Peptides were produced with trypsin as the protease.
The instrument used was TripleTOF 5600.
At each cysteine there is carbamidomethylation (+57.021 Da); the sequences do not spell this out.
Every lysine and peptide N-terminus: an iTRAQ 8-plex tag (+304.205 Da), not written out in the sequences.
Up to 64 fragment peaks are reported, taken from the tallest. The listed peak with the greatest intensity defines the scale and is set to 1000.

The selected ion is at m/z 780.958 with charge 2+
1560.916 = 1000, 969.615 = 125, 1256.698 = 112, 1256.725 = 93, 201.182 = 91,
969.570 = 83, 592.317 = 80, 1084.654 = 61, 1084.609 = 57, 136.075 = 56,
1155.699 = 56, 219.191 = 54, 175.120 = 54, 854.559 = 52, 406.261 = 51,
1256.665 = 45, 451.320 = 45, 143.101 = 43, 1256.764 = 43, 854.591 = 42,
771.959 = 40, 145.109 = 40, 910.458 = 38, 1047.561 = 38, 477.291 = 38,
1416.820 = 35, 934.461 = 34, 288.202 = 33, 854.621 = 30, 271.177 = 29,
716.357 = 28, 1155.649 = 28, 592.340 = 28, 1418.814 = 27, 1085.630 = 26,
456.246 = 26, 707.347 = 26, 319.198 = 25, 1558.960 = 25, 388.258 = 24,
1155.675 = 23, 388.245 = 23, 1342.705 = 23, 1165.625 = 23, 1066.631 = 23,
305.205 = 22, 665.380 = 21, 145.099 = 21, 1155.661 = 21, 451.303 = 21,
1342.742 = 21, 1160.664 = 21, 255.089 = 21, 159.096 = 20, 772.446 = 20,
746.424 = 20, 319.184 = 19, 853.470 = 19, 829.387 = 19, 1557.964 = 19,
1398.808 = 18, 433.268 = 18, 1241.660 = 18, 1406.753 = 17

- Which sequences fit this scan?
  {"TAN(deam)DLNLLILR": "99%"}

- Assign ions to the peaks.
  969.615	y8
1256.698	b9-NH3
592.317	b3
1084.654	y9
175.120	y1
406.261	b1
854.591	y7
771.959	precursor-H2O++
1047.561	b7
477.291	b2
934.461	b6
288.202	y2
271.177	y2-NH3
456.246	internal DLNL
707.347	b4
1155.675	y10
1066.631	y9-H2O
1160.664	b8
772.446	precursor-NH3++

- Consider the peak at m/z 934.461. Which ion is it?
  m/z 934.461, ion b6, the first 6 residues (TANDLN), charge 1+.

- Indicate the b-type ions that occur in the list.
  b1, b2, b3, b4, b6, b7 and b8.

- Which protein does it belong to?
  Arachin Ahy-2 (Q647H3), residues 385 to 395 (not unique: other genes encoding it, 5).

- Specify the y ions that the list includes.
  y1, y2, y7, y8, y9 and y10.